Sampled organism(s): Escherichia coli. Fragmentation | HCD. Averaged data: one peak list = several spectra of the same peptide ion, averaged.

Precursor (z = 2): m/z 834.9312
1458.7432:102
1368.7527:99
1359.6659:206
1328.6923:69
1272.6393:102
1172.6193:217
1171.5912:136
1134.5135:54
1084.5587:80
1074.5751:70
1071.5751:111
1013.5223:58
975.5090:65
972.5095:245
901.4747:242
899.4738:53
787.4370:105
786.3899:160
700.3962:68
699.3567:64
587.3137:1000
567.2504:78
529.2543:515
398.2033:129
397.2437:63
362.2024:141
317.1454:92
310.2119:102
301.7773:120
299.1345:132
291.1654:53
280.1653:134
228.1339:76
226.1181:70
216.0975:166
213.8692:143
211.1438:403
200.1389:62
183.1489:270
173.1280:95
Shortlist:
1. QGN[Deamidated]PVTVANSIPQAGSK (prob. 99%)
Elemental formula: C70H117N21O26 | Explained intensity: 41% | Cleavages seen: 10 of 16 | Taxon: Escherichia coli | Order taken from the database: Q1-N3, P4-V5, P12-Q13, G15-K17
Labelled peaks:
1458.7432:102 <?>
1368.7527:99 <y14>
1359.6659:206 <?>
1328.6923:69 <?>
1272.6393:102 <?>
1172.6193:217 <y12>
1171.5912:136 <?>
1134.5135:54 <?>
1084.5587:80 <?>
1074.5751:70 <?>
1071.5751:111 <y11>
1013.5223:58 <?>
975.5090:65 <?>
972.5095:245 <y10>
901.4747:242 <y9>
899.4738:53 <?>
787.4370:105 <y8>
786.3899:160 <?>
700.3962:68 <y7>
699.3567:64 <?>
587.3137:1000 <y6>
567.2504:78 <?>
529.2543:515 <?>
398.2033:129 <?>
397.2437:63 <int(PVTV)>
362.2024:141 <y4>
317.1454:92 <?>
310.2119:102 <?>
301.7773:120 <?>
299.1345:132 <?>
291.1654:53 <y3>
280.1653:134 <?>
228.1339:76 <?>
226.1181:70 <?>
216.0975:166 <int(AGS)>
213.8692:143 <?>
211.1438:403 <?>
200.1389:62 <?>
183.1489:270 <?>
173.1280:95 <?>